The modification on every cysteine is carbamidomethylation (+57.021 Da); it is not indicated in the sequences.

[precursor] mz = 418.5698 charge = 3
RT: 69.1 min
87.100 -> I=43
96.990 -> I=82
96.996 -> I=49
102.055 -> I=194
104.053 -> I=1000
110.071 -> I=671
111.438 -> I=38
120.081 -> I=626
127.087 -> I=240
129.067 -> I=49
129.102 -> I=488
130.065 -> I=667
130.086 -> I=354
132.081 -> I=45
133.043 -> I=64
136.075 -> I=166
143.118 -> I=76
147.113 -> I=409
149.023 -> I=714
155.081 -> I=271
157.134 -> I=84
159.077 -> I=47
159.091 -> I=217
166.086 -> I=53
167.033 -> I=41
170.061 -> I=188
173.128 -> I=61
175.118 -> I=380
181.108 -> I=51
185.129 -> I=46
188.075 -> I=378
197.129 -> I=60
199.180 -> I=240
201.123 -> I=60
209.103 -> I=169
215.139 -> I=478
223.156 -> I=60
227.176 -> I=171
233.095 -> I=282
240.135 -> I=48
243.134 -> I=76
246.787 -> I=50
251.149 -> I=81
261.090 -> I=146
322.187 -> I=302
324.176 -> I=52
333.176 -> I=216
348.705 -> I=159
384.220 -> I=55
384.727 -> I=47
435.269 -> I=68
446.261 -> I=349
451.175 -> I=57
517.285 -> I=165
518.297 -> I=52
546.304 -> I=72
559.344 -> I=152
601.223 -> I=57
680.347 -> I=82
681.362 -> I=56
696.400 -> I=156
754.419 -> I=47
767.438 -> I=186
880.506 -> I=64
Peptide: MELLAHLLGEK 99%
Modified residues: none
Elemental formula: C56H96N14O16S
Calculated mass: 1252.6849 Da
Error: +2.1 ppm
Explained intensity: 43%
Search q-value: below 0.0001
From protein: Glutathione S-transferase kappa 1 (GSTK1, Q9Y2Q3)
Protein's organism: Homo sapiens
Observed mass: 1252.688 Da
Fragment assignments: 104.053 -> immonium M; 110.071 -> immonium H; 129.102 -> y1-H2O; 147.113 -> y1; 130.086 -> y1-NH3; 446.261 -> y4; 322.187 -> internal LAH; 233.095 -> a2; 333.176 -> y3; 102.055 -> immonium E; 767.438 -> y7; 348.705 -> y6^2+; 696.400 -> y6; 559.344 -> y5; 261.090 -> b2; 435.269 -> internal LLAH; 384.220 -> y7^2+

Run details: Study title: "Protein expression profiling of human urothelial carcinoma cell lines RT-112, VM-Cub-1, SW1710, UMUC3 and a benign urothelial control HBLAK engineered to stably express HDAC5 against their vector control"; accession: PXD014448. Sample from Homo sapiens. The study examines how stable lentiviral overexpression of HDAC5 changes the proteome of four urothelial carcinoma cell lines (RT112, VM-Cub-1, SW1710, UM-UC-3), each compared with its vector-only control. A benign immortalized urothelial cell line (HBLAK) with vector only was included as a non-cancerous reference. Recorded for this sample: strain: RT-112; material: cultured cells; genotype: empty vector control; health: urothelial carcinoma; medium: DMEM GlutaMAX with 10% fetal calf serum. The peptides come from proteins digested with trypsin. For these measurements the instrument was Q Exactive and fragmentation was done by HCD.